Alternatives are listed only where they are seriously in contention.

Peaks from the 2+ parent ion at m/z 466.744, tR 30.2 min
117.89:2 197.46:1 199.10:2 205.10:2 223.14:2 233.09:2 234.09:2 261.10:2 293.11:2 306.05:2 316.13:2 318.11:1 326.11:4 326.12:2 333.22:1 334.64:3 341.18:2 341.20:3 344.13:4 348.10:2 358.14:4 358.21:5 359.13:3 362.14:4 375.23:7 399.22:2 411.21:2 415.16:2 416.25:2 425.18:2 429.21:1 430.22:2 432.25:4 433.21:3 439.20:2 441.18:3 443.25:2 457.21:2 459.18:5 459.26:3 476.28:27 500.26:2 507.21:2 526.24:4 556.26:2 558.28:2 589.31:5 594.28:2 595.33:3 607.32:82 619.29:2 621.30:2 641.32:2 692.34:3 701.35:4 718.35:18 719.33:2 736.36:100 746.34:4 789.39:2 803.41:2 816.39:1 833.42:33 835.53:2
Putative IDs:
* VPEMTLSR | 0.99
Mods: none | Chemical formula: C39H69N11O13S | Calculated monoisotopic mass: 931.4797 Da | Cleavages seen: 5 of 7 | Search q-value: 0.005
Matched peaks:
117.89 2 ?
197.46 1 ?
199.10 2 ?
205.10 2 internal MT-28
223.14 2 ?
233.09 2 internal MT
234.09 2 ?
261.10 2 ?
293.11 2 ?
306.05 2 ?
316.13 2 ?
318.11 1 ?
326.11 4 ?
326.12 2 ?
333.22 1 ?
334.64 3 ?
341.18 2 ?
341.20 3 ?
344.13 4 ?
348.10 2 ?
358.14 4 internal PEM
358.21 5 y3-17
359.13 3 ?
362.14 4 internal EMT
375.23 7 y3
399.22 2 ?
411.21 2 ?
415.16 2 ?
416.25 2 ?
425.18 2 ?
429.21 1 ?
430.22 2 ?
432.25 4 ?
433.21 3 internal MTLS
439.20 2 b4-18
441.18 3 ?
443.25 2 ?
457.21 2 b4
459.18 5 ?
459.26 3 ?
476.28 27 y4
500.26 2 ?
507.21 2 ?
526.24 4 ?
556.26 2 ?
558.28 2 ?
589.31 5 y5-18
594.28 2 ?
595.33 3 ?
607.32 82 y5
619.29 2 ?
621.30 2 ?
641.32 2 ?
692.34 3 ?
701.35 4 ?
718.35 18 y6-18
719.33 2 y6-17
736.36 100 y6
746.34 4 ?
789.39 2 ?
803.41 2 ?
816.39 1 y7-17
833.42 33 y7
835.53 2 ?

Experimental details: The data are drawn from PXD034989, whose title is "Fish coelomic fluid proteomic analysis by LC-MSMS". The digestion used trypsin. Measurements were performed with timsTOF Pro as the instrument.